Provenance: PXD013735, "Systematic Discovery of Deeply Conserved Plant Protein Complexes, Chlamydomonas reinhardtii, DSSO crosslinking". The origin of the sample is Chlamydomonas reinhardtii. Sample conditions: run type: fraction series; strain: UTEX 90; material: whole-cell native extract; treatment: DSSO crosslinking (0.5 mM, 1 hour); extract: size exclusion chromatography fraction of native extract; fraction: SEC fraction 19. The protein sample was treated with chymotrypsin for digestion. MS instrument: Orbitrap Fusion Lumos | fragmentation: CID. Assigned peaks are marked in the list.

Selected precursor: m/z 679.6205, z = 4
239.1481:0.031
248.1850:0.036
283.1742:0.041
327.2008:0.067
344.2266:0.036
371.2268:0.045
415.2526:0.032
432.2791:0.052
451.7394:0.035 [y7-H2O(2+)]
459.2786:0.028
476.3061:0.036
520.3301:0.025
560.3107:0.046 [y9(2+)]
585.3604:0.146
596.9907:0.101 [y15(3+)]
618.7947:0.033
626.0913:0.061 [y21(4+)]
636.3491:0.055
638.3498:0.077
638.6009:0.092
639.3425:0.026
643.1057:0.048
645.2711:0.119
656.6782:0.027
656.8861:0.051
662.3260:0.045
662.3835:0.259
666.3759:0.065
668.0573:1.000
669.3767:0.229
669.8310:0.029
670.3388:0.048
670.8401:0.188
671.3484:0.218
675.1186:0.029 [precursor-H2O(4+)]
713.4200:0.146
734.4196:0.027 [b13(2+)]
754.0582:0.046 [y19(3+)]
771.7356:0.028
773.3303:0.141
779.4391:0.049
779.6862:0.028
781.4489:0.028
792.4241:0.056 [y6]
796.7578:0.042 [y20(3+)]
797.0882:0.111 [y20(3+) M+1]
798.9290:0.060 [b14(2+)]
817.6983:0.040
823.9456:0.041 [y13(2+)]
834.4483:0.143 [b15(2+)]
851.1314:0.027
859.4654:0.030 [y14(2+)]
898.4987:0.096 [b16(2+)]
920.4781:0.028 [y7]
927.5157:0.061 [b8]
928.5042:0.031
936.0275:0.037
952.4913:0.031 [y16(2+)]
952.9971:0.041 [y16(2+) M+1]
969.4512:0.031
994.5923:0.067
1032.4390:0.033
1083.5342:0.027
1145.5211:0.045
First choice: TLIKNEIDAALEREAKQIERLDF (99%)
Modifications: none | Theoretical neutral mass: 2714.4603 Da | Intensity explained: 22% | Bond coverage: 12 of 22 | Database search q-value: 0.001 | Protein's organism: Chlamydomonas reinhardtii